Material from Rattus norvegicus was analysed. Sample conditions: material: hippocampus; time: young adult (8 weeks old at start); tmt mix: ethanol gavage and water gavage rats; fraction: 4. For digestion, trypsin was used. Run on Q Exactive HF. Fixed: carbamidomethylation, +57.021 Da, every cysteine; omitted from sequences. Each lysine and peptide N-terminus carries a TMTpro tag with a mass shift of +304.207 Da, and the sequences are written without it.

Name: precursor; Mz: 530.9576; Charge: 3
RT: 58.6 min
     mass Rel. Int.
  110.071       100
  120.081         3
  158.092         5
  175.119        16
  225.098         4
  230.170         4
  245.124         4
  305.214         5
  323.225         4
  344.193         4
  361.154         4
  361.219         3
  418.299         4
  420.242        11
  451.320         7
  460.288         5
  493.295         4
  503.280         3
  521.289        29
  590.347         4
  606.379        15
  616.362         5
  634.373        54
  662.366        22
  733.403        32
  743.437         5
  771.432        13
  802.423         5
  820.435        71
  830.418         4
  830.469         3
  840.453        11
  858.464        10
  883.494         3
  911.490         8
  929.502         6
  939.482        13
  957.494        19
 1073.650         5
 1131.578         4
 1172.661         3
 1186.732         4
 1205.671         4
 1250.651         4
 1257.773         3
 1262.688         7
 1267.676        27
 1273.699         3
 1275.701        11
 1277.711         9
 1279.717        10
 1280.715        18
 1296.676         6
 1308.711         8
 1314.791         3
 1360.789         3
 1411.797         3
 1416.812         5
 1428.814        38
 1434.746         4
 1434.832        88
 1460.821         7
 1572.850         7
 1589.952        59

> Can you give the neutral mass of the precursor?
By the relation M = (m/z − 1.00728) × 3, M is 1589.851 Da.

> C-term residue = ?
That is arginine (R).

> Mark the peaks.
175.119 [y1 +R]; 361.219 [y3 +VS]; 460.288 [y4 +V]; 662.366 [y6 +MA]; 733.403 [y7 +A]; 820.435 [y8 +S]; 957.494 [y9 +H]; 420.242 [b1 +D]; 521.289 [b2 +T]; 634.373 [b3 +L]; 771.432 [b4 +H]; 858.464 [b5 +S]; 929.502 [b6 +A]; 1131.578 [b8 +MA]; 158.092 [y1-NH3]; 245.124 [y2-NH3]; 344.193 [y3-NH3]; 802.423 [y8-H2O]; 939.482 [y9-H2O]; 503.280 [b2-H2O]; 616.362 [b3-H2O]; 840.453 [b5-H2O]; 911.490 [b6-H2O]; 493.295 [a2]; 606.379 [a3]; 743.437 [a4]; 830.469 [a5]; 225.098 [internal-HS]; 361.154 [internal-SAMA]; 110.071 [imm(H)]; 305.214 [whole tag]

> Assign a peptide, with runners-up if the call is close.
DTLHSAMAVVSR (prob. 0.99)

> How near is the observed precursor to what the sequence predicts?
That is an error of -0.7 ppm, since the calculated m/z is 530.9579.